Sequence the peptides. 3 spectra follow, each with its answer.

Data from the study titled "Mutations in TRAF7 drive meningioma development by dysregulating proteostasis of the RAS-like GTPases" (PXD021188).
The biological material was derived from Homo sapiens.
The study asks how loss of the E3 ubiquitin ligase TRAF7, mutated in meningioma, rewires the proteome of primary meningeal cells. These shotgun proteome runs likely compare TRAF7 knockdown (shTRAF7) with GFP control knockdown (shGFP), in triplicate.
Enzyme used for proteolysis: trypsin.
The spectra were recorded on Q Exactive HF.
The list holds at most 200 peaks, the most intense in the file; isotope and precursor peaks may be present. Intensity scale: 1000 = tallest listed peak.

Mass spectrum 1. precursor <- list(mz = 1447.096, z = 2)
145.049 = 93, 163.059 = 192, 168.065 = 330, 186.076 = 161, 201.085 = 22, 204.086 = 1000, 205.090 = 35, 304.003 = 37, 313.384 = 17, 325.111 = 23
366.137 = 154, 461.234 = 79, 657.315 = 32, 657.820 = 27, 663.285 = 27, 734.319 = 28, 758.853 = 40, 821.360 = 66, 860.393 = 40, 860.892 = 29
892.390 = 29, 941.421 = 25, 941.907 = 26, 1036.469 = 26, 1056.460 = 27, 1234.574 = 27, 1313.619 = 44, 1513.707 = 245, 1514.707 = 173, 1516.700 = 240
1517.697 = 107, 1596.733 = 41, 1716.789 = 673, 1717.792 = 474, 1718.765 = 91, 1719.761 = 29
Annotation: 461.23 [y4], 663.29 [y6], 734.32 [y7], 821.36 [y8], 892.39 [y9], 1313.62 [y13], 657.32 [y13++], 201.09 [b2], 168.07 [HexNAc-2H2O], 186.08 [HexNAc-H2O], 204.09 [HexNAc], 366.14 [HexHexNAc], 1513.71 [Y0], 1716.79 [Y1], 205.09 [HexNAc 13C], 657.82 [y13++ 13C], 1514.71 [Y0 13C], 1717.79 [Y1 13C]
Hits:
#1 AEPPLN(HexNAc2Hex6)ASASDQGEK as its M+1 isotope [0.90]
Measured neutral mass: 2892.177 Da (M+1 peak) | Residues the ladder does not order: A1-E2, P3-N6, S10-D11, Q12-K15

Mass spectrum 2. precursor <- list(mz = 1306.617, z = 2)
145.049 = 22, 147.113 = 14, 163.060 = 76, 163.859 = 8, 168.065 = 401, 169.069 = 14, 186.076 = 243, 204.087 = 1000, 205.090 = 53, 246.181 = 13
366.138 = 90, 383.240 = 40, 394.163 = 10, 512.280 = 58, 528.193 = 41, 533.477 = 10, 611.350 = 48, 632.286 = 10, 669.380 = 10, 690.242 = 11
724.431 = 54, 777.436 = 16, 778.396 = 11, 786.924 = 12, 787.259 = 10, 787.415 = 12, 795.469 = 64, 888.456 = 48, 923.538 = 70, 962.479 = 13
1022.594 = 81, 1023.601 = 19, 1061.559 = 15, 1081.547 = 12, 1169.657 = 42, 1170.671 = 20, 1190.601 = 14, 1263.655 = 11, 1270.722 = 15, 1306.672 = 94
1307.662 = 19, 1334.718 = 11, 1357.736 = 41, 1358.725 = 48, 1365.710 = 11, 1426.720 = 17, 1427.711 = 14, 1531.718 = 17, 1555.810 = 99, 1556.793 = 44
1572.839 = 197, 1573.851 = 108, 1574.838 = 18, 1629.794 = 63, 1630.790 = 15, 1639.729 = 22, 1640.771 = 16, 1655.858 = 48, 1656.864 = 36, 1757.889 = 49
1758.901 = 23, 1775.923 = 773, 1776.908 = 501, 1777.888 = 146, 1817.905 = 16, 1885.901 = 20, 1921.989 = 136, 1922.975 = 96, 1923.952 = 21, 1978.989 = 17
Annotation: 147.11 [y1], 246.18 [y2], 383.24 [y3], 512.28 [y4], 611.35 [y5], 724.43 [y6], 795.47 [y7], 923.54 [y8], 1022.59 [y9], 1169.66 [y10], 1270.72 [y11], 1357.74 [y12], 962.48 [b9], 1061.56 [b10], 1190.60 [b11], 1426.72 [b13], 168.07 [HexNAc-2H2O], 186.08 [HexNAc-H2O], 204.09 [HexNAc], 366.14 [HexHexNAc], 528.19 [Hex2HexNAc], 786.92 [Y0++], 888.46 [Y1++], 1572.84 [Y0], 1775.92 [Y1], 1921.99 [Y1+Fuc], 1978.99 [Y2], 169.07 [HexNAc-2H2O 13C], 205.09 [HexNAc 13C], 1023.60 [y9 13C], 1170.67 [y10 13C], 1427.71 [b13 13C], 1573.85 [Y0 13C]
Hits:
#1 TN(HexNAc2Hex3Fuc1)STFVQALVEHVK as its M+1 isotope [0.90]
Measured neutral mass: 2611.219 Da (M+1 peak) | Residues the ladder does not order: T1-N2

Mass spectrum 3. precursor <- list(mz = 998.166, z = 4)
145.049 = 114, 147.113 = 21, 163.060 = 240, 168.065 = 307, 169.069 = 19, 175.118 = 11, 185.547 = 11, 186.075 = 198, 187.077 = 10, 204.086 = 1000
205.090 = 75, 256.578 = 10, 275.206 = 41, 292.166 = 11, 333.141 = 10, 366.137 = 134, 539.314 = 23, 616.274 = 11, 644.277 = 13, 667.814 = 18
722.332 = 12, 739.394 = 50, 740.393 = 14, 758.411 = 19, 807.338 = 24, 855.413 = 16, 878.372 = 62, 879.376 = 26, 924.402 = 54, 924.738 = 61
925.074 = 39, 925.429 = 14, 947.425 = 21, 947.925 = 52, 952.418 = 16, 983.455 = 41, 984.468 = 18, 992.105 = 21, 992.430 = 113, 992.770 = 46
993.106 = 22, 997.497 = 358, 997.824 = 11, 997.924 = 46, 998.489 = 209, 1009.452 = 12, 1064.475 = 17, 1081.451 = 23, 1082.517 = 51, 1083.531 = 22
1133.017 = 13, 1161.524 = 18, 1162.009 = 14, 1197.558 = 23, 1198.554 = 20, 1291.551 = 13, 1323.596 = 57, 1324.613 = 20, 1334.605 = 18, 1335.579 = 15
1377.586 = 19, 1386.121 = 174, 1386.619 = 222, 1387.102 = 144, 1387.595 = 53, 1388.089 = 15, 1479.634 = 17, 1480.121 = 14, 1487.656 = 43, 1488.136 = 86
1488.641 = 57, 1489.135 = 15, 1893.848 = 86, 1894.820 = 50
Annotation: 147.11 [y1], 275.21 [y2], 539.31 [y4], 739.39 [y6], 983.46 [y8], 1082.52 [y9], 1197.56 [y10], 1334.61 [y11], 667.81 [y11++], 1893.85 [y16], 947.43 [y16++], 1064.48 [y18++], 1133.02 [y19++], 1161.52 [y20++], 644.28 [b6], 807.34 [b7], 878.37 [b8], 168.07 [HexNAc-2H2O], 186.08 [HexNAc-H2O], 204.09 [HexNAc], 366.14 [HexHexNAc], 924.40 [Y0+++], 992.11 [Y1+++], 1386.12 [Y0++], 1487.66 [Y1++], 292.17 [YK internal], 169.07 [HexNAc-2H2O 13C], 187.08 [HexNAc-H2O 13C], 205.09 [HexNAc 13C], 740.39 [y6 13C], 879.38 [b8 13C], 924.74 [Y0+++ 13C], 925.07 [Y0+++ 13C2], 947.93 [y16++ 13C], 984.47 [y8 13C], 1198.55 [y10 13C], 1386.62 [Y0++ 13C]
Hits:
#1 N(HexNAc2Hex5)ATYGHYAPGEEFHDVEDAETYKK as its M+2 isotope [0.90]
Measured neutral mass: 3988.635 Da (M+2 peak) | Residues the ladder does not order: N1-Y4, P9-F13, E17-D18, A19-E20, T21-Y22